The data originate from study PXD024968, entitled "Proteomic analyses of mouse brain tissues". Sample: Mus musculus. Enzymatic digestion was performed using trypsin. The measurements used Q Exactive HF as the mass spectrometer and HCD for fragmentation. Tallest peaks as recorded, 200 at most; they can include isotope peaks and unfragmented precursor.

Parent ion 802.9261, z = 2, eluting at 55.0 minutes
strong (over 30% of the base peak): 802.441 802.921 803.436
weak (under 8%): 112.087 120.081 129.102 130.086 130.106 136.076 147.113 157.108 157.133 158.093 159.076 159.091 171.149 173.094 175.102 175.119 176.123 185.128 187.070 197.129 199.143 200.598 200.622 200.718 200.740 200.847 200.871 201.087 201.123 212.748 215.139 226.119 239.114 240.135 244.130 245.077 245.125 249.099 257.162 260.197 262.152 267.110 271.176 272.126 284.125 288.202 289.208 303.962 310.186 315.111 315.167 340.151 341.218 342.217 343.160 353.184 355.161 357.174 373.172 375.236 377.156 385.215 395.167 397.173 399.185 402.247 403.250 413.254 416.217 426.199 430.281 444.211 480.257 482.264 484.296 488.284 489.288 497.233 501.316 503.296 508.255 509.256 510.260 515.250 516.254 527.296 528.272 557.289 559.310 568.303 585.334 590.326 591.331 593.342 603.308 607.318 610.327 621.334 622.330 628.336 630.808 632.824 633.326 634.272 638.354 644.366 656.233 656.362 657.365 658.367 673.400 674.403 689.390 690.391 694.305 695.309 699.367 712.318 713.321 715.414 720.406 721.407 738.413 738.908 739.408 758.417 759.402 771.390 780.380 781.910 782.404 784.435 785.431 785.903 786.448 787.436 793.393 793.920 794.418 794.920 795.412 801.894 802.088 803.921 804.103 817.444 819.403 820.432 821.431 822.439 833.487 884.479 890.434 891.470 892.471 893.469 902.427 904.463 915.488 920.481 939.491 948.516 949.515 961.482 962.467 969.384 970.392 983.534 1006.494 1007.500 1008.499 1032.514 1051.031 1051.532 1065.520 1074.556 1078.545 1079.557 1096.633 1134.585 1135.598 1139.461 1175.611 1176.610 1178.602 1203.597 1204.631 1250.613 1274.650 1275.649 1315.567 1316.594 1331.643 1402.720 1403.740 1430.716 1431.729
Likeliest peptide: EALGRYEAALEGAVR, 99%
PTMs: none | Calculated mass: 1603.8318 Da | Explained intensity: 20% | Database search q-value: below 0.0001 | From protein: Smoothelin-like protein 2 (Smtnl2, Q8CI12) | Residues: 15-29 | Order taken from the database: L3-R5
Identified fragments:
mz,ion
175.119,y1
402.247,y4
644.366,y6
715.414,y7
786.448,y8
915.488,y9
1078.545,y10
738.413,y14^2
201.087,b2
527.296,b5
819.403,b7
890.434,b8
961.482,b9
1074.556,b10
1203.597,b11
630.808,b12^2
1331.643,b13
1430.716,b14
157.108,y1-H2O
158.093,y1-NH3
257.162,y2-NH3
385.215,y4-NH3
1274.650,y12-NH3
353.184,b4-H2O
510.260,b5-NH3
173.094,a2
1175.611,a11
793.920,parent-H2O^2
802.921,parent^2
272.126,int EAA
357.174,int EGAV
112.087,imm R-NH3
136.076,imm Y
176.123,y1 13C
403.250,y4 13C
794.418,parent-H2O^2 13C
794.920,parent-H2O^2 13C2
1079.557,y10 13C
1176.610,a11 13C
1275.649,y12-NH3 13C
1431.729,b14 13C